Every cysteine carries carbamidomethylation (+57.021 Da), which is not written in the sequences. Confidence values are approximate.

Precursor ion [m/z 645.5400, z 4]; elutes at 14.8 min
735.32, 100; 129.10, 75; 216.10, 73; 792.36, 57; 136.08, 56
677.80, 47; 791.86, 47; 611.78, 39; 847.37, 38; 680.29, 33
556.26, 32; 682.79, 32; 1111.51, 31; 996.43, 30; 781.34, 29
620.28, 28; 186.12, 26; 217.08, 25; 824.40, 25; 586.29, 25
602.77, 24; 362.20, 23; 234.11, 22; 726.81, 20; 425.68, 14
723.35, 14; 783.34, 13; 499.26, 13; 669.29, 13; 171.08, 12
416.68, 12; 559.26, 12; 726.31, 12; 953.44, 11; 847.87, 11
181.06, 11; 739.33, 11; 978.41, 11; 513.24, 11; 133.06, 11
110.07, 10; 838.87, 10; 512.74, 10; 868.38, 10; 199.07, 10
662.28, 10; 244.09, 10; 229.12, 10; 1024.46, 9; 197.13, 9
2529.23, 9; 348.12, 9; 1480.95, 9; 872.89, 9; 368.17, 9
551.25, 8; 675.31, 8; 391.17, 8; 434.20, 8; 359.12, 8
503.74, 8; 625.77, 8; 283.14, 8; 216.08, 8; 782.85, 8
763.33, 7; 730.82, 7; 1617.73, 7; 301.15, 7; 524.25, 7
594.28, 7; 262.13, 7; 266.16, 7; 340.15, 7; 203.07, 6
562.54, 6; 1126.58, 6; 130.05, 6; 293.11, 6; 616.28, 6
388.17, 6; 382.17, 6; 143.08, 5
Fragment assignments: y13++ (735.32), y2-H2O+ (216.10), y14++ isotope (792.36), imm Y (136.08), y12++ (677.80), y14++ (791.86), y11-NH3++ (611.78), y15-NH3++ (847.37), b6+ (680.29), y10++ (556.26), y10+ (1111.51), b9+ (996.43), b7+ (781.34), y11++ (620.28), b2+ (186.12), y2-NH3+ (217.08), y7+ (824.40), y5+ (586.29), y3+ (362.20), y2+ (234.11), y13-NH3++ (726.81), b8-H2O++ (425.68), y6+ (723.35), y14-NH3++ (783.34), y4+ (499.26), y12-NH3++ (669.29), y13-H2O++ (726.31), y8+ (953.44), b9-H2O+ (978.41), imm H (110.07), y9++ (512.74), b6-H2O+ (662.28), int DQ (244.09), int LD (229.12), b5+ (551.25), b7++ (391.17), int DDQ (359.12), y9-H2O++ (503.74), b3-H2O+ (283.14), y14-H2O++ (782.85), b7-H2O+ (763.33), b3+ (301.15), int HK (266.16), int DS (203.07), int YE (293.11), b7-H2O++ (382.17)
Rank 1: GKDSYETSQLDDQSAETHSHKQS isolated at M+1
Assignment confidence: very likely
Modifications: none; Molecular formula: C104H160N32O45; Explained intensity: 71%; Cleavages seen: 18 of 22; Protein's organism: Homo sapiens; Measured neutral mass: 2578.131 Da (M+1 peak)

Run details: Sampled organism(s): Homo sapiens. The sample: material: urine; clinical group: healthy; extract: protein fraction (ultrafiltration retentate, digested); fraction: fraction 7-9; method: LC-MS/MS, Q Exactive. Fragmentation was carried out by HCD.